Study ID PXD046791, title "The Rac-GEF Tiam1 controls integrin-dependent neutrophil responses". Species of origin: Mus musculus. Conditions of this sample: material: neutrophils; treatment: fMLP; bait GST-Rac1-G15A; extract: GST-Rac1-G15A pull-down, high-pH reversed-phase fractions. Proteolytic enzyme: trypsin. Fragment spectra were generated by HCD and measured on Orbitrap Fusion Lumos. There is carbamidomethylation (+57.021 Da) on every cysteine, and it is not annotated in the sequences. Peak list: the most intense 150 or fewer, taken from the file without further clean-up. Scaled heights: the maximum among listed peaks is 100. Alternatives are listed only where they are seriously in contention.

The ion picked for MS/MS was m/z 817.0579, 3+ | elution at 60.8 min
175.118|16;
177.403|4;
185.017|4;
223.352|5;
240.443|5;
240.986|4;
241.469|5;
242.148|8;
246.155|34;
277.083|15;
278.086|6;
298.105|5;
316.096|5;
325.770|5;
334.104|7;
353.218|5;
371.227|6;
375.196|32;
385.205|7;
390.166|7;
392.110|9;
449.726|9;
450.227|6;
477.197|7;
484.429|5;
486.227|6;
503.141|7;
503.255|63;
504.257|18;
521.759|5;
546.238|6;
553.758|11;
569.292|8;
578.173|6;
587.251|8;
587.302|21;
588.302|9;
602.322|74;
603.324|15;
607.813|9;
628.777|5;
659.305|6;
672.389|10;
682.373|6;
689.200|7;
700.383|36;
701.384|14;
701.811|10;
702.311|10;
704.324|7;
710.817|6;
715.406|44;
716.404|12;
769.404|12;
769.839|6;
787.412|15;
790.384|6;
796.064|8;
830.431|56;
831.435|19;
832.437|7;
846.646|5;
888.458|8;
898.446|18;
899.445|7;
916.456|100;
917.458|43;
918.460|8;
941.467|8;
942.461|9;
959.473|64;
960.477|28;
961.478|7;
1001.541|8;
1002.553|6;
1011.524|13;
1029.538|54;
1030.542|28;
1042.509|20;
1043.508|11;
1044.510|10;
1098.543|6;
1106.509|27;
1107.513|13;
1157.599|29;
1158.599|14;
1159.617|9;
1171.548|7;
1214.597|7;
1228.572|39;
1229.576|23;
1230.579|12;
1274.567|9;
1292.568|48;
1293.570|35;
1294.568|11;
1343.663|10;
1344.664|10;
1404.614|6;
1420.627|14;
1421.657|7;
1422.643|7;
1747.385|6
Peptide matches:
1) KLETDISQ(+0.98)IQGEM(+15.99)EDIVQEAR (0.99)
Modifications: deamidation on Q8 and oxidation on M13
Chemical formula: C101H169N27O41S
Monoisotopic mass: 2448.1690 Da
Precursor error: -7.0 ppm
Share of listed intensity explained: 88%
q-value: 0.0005
Precursor neutral mass: 2448.152 Da
Labelled peaks: [(175.12, "y1"), (246.16, "y2"), (375.20, "y3"), (503.26, "y4"), (602.32, "y5"), (715.41, "y6"), (830.43, "y7"), (959.47, "y8"), (1106.51, "y9"), (553.76, "y9++"), (1292.57, "y11"), (1420.63, "y12"), (710.82, "y12++"), (371.23, "b3"), (587.30, "b5"), (700.38, "b6"), (787.41, "b7"), (916.46, "b8"), (1029.54, "b9"), (1157.60, "b10"), (607.81, "b11++"), (1343.66, "b12"), (486.23, "y4-NH3"), (941.47, "y8-H2O"), (1042.51, "y9-CH4SO"), (521.76, "y9-CH4SO++"), (1171.55, "y10-CH4SO"), (1228.57, "y11-CH4SO"), (1274.57, "y11-H2O"), (701.81, "y12-H2O++"), (702.31, "y12-NH3++"), (353.22, "b3-H2O"), (569.29, "b5-H2O"), (682.37, "b6-H2O"), (769.40, "b7-H2O"), (385.21, "b7-H2O++"), (898.45, "b8-H2O"), (449.73, "b8-H2O++"), (1011.52, "b9-H2O"), (672.39, "a6"), (888.46, "a8"), (1001.54, "a9"), (242.15, "int IQ"), (277.08, "int EM(+15.99)"), (316.10, "int GEM(+15.99)-H2O"), (334.10, "int GEM(+15.99)"), (392.11, "int M(+15.99)ED"), (278.09, "int EM(+15.99) 13C"), (450.23, "b8-H2O++ 13C"), (504.26, "y4 13C"), (588.30, "b5 13C"), (603.32, "y5 13C"), (701.38, "b6 13C"), (716.40, "y6 13C"), (831.44, "y7 13C"), (832.44, "y7 13C2"), (899.45, "b8-H2O 13C"), (917.46, "b8 13C"), (918.46, "b8 13C2"), (960.48, "y8 13C"), (961.48, "y8 13C2"), (1002.55, "a9 13C"), (1030.54, "b9 13C"), (1043.51, "y9-CH4SO 13C"), (1044.51, "y9-CH4SO 13C2"), (1107.51, "y9 13C"), (1158.60, "b10 13C"), (1229.58, "y11-CH4SO 13C"), (1230.58, "y11-CH4SO 13C2"), (1293.57, "y11 13C"), (1294.57, "y11 13C2"), (1344.66, "b12 13C")]